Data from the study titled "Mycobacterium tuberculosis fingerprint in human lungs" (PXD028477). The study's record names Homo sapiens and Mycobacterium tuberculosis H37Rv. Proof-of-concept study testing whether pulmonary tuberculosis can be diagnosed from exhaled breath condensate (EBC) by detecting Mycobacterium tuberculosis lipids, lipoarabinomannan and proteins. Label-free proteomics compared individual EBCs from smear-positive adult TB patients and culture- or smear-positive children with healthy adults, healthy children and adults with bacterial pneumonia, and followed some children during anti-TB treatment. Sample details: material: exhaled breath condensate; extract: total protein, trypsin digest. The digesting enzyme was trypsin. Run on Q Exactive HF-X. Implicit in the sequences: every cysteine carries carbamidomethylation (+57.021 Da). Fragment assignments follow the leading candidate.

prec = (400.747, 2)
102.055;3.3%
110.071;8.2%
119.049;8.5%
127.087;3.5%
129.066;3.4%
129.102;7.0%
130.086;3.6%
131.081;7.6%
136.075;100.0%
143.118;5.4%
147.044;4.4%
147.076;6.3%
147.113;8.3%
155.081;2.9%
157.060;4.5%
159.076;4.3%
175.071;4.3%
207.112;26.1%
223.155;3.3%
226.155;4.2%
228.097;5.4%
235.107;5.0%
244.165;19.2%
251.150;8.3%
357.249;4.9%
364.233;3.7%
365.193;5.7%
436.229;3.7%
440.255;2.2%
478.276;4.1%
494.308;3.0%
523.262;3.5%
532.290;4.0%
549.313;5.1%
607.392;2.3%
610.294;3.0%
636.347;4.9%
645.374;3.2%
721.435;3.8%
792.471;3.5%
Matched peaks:
147.11	y1 +K
129.10	y1-H2O
130.09	y1-NH3
143.12	a2
102.06	imm E
Sequence: AVQLLEK
Chance of being right: 20%
Also possible: KDVTLPK (confidence 10%); another sequence or form (confidence 70%)
The evidence is split between these peptides.
Measured neutral mass: 799.479 Da